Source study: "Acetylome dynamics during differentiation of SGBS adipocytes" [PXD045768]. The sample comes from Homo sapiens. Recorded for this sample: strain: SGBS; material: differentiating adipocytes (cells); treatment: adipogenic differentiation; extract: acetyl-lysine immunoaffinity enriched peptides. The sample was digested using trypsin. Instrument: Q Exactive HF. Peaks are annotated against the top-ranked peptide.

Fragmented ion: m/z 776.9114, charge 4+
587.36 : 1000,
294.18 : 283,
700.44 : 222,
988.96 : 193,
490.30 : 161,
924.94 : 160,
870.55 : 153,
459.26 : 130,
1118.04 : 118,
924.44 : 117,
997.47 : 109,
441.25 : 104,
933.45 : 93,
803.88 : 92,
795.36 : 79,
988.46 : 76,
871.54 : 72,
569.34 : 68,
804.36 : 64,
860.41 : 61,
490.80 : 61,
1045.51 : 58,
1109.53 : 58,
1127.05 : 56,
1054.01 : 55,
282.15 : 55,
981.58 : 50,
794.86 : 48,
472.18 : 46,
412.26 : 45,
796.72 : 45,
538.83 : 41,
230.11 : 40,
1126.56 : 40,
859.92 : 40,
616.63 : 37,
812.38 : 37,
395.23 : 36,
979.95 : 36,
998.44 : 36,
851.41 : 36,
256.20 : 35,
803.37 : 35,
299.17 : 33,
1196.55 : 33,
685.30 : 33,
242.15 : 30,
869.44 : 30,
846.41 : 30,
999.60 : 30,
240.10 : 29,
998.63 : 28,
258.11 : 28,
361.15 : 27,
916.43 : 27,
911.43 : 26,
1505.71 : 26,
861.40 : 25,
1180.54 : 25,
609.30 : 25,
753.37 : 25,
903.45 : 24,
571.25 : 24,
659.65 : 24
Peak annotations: 230.11: b2 | 240.10: internal EQ-H2O | 242.15: internal QL | 258.11: internal EQ | 294.18: y2 | 299.17: internal QK[Acetyl] | 361.15: b3 | 412.26: internal LQK[Acetyl] | 441.25: internal PPVF | 472.18: b4-NH3 | 490.30: y4 | 571.25: b5-NH3 | 587.36: y5 | 685.30: b6-H2O | 700.44: y6 | 803.37: b14-H2O 2+ | 803.88: b14-NH3 2+ | 812.38: b14 2+ | 859.92: b15-H2O 2+ | 860.41: b15-NH3 2+ | 870.55: y7 | 924.44: b16-H2O 2+ | 924.94: b16-NH3 2+ | 933.45: b16 2+ | 981.58: y8-NH3 | 988.46: b17-H2O 2+ | 988.96: b17-NH3 2+ | 997.47: b17 2+ | 1045.51: b18-NH3 2+ | 1054.01: b18 2+ | 1109.53: b19-NH3 2+ | 1118.04: b19 2+ | 1196.55: b10
Hits:
* QTMQVDEHARPQTTLEQLQK[Acetyl]LPPVFK: 0.90
Error: +1.3 ppm | Intensity explained: 73% | Residues whose order the peaks leave open: Q1-T2, Q4-R10, P11-T14, L15-E16, P23-V24, F25-K26